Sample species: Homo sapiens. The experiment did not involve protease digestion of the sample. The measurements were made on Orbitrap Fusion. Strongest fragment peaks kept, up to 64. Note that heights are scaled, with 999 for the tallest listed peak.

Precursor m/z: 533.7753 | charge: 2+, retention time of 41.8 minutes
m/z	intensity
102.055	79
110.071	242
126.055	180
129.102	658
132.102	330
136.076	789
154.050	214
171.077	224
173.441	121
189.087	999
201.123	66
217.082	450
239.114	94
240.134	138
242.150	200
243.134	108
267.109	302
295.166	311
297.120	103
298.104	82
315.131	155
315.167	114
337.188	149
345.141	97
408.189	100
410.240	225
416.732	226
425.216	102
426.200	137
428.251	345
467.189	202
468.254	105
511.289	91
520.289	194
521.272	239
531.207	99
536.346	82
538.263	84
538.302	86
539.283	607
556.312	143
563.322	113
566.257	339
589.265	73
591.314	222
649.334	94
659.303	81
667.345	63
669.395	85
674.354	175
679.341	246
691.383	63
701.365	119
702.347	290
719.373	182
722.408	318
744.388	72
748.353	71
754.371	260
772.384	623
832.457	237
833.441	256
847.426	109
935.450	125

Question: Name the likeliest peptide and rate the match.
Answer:
- SEQGEKLYL - secure, 99%

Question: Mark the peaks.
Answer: 189.09 (a2), 136.08 (immonium Y), 772.38 (b7), 217.08 (b2), 428.25 (GEKL internal), 132.10 (y1), 722.41 (y6), 295.17 (y2), 754.37 (b7-H2O), 833.44 (y7-NH3), 832.46 (y7-H2O), 416.73 (y7-H2O++), 315.13 (EQG internal), 935.45 (b8), 315.17 (GEK internal), 297.12 (EQG-H2O internal), 531.21 (b5), 345.14 (b3), 536.35 (y4), 659.30 (b6), 102.06 (immonium E), 744.39 (a7)

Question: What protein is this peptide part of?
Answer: SH2/SH3 adapter protein NCK1 (NCK1, P16333), residues 364 to 372.